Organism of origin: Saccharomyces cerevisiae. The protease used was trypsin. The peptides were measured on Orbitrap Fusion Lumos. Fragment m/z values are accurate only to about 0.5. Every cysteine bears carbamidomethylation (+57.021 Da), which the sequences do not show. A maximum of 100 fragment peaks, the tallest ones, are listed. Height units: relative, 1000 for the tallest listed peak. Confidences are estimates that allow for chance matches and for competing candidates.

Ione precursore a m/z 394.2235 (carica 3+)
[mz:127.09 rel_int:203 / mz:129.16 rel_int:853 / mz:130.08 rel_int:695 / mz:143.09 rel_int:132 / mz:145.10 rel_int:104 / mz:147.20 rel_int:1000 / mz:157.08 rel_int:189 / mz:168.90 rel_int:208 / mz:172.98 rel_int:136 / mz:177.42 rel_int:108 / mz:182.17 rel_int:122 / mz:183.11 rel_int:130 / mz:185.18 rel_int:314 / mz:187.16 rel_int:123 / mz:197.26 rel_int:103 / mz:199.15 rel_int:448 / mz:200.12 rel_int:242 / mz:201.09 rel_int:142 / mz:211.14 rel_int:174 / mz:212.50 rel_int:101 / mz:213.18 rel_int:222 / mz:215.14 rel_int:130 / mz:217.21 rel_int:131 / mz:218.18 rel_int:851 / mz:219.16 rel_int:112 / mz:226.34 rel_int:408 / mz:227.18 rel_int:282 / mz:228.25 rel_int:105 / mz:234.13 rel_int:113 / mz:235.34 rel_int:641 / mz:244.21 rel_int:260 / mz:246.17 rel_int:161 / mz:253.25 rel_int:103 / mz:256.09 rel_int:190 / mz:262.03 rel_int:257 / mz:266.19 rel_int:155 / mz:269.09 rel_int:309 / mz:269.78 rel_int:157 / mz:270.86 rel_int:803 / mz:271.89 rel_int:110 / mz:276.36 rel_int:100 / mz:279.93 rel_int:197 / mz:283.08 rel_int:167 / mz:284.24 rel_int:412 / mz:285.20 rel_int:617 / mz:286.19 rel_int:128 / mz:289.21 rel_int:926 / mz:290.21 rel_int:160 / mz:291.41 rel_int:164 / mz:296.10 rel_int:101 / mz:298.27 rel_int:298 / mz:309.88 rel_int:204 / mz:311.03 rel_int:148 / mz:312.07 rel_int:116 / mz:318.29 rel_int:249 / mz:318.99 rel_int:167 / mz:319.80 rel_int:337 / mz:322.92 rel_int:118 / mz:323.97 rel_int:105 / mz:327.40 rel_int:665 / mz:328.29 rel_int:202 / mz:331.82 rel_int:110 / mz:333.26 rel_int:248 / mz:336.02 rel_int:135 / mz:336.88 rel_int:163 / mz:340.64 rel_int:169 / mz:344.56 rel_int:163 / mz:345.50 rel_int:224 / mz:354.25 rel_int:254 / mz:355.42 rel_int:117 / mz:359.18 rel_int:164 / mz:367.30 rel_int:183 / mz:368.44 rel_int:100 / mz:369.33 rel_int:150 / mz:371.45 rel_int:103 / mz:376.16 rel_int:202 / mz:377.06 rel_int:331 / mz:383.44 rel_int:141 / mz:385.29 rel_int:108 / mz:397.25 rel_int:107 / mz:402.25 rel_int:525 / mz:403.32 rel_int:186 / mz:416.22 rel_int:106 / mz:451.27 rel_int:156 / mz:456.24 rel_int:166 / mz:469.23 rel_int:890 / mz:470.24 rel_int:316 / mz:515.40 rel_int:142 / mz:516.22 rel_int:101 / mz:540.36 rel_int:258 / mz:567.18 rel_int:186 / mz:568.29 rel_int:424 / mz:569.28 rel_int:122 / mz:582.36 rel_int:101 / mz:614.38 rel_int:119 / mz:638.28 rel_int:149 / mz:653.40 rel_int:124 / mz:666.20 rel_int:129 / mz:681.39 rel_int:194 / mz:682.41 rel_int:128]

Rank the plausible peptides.
  RKS[Phospho]DVLIAAK - confident, 99%

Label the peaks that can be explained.
147.20,y1
218.18,y2
289.21,y3
402.25,y4
515.40,y5
614.38,y6
285.20,b2
567.18,b4
284.24,b4 2+
354.25,b3-H3PO4
469.23,b4-H3PO4
235.34,b4-H3PO4 2+
681.39,b6-H3PO4
129.16,a1 or y1-H2O
403.32,y4 M+1
470.24,b4-H3PO4 M+1

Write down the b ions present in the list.
b2 and b4.